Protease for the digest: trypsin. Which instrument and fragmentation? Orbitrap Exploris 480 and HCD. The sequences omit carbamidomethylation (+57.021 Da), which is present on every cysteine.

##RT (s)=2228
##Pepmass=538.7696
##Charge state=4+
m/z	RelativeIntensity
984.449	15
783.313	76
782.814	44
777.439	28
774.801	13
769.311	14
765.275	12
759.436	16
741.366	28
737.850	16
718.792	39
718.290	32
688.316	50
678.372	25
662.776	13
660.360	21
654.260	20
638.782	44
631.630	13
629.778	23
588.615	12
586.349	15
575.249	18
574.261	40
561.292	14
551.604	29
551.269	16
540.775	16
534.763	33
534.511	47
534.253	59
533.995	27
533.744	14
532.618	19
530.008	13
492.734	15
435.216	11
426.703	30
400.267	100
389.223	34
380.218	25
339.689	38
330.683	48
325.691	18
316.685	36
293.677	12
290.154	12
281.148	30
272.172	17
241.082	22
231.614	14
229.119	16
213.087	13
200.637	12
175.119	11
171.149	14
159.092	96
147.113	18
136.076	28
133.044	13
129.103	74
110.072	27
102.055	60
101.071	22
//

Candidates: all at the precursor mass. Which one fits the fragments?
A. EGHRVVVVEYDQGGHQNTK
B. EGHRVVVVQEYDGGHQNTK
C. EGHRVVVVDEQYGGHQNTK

Answer: A (EGHRVVVVEYDQGGHQNTK). The counts of b and y ions that match are 14 for A, 10 for B and 10 for C.

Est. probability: 99%
Peak annotations: 101.071 [imm(Q)], 102.055 [a1], 110.072 [imm(H)], 129.103 [y1-18], 136.076 [imm(Y)], 147.113 [y1], 229.119 [VE internal], 231.614 [b4-18^2], 281.148 [b5-18^2], 290.154 [b5^2], 330.683 [b6-18^2], 339.689 [b6^2], 380.218 [b7-18^2], 389.223 [b7^2], 426.703 [y8-17^2], 435.216 [y8^2], 492.734 [y9^2], 534.511 [prec-17^4], 534.763 [prec-17^4 iso1], 561.292 [b5-18], 574.261 [y10^2], 629.778 [y11-18^2], 638.782 [y11^2], 660.360 [b6-18], 678.372 [b6], 688.316 [y12^2], 737.850 [y13^2], 741.366 [y7], 777.439 [b7], 984.449 [y9]